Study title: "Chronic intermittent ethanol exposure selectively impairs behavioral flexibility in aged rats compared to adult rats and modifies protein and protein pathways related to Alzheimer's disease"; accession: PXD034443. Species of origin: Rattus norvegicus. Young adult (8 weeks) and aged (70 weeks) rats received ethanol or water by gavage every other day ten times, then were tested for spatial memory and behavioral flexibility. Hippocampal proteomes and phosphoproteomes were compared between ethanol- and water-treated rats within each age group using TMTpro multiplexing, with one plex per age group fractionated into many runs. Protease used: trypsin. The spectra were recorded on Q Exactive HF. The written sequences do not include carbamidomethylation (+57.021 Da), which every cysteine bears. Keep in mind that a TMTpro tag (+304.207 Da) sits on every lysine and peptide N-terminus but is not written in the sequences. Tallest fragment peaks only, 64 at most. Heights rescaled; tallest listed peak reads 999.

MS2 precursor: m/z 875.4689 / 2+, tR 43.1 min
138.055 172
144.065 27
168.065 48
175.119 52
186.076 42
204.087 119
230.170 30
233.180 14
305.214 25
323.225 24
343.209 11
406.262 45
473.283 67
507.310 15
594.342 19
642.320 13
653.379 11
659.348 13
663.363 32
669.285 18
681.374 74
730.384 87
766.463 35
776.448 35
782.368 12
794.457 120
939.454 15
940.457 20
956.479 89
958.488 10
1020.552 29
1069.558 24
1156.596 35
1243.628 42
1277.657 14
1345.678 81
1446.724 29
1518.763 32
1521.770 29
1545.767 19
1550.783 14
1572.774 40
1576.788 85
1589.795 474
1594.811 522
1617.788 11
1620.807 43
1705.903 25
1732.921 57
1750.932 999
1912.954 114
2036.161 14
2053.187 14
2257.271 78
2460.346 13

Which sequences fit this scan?
1) TTSSIPEAGEGQIR (99%)

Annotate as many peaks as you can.
| m/z | ion |
|---|---|
| 175.119 | y1 |
| 473.283 | y4 |
| 659.348 | y6 |
| 730.384 | y7 |
| 956.479 | y9 |
| 1069.558 | y10 |
| 1156.596 | y11 |
| 1243.628 | y12 |
| 406.262 | b1 |
| 507.310 | b2 |
| 594.342 | b3 |
| 681.374 | b4 |
| 794.457 | b5 |
| 1020.552 | b7 |
| 1277.657 | b10 |
| 642.320 | y6-NH3 |
| 939.454 | y9-NH3 |
| 663.363 | b4-H2O |
| 776.448 | b5-H2O |
| 653.379 | a4 |
| 766.463 | a5 |
| 305.214 | whole tag |

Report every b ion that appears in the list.
b1, b2, b3, b4, b5, b7 and b10.

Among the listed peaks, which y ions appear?
y1, y4, y6, y7, y9, y10, y11 and y12.

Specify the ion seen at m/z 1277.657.
The peak at m/z 1277.657 is b10: the first 10 residues (TTSSIPEAGE), charge 1+.

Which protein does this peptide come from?
Iron-sulfur cluster assembly 2 homolog, mitochondrial (Isca2, A0A8I5ZSL2), residues 38 to 51 (shared; other genes: 1).